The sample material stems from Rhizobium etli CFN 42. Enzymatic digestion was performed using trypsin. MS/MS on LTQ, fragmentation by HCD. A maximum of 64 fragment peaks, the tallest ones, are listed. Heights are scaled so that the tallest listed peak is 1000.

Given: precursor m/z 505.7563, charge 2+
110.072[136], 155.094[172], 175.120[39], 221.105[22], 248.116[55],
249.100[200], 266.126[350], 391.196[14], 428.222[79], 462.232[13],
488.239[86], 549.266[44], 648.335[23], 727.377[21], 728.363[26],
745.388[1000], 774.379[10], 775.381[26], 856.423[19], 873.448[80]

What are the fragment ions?
175.12: y1 | 391.20: y3 | 462.23: y4 | 549.27: y5 | 648.34: y6 | 745.39: y7 | 873.45: y8 | 266.13: b2 | 727.38: y7-H2O | 728.36: y7-NH3 | 856.42: y8-NH3 | 428.22: y8-H2O++ | 248.12: b2-H2O | 249.10: b2-NH3 | 110.07: Imm-H

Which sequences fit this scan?
#1 HQPVSASER (firm, 99%)

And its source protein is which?
Transcriptional regulator protein, TetR family (RHE_CH03689, Q2K3Z2), residues 83 to 91.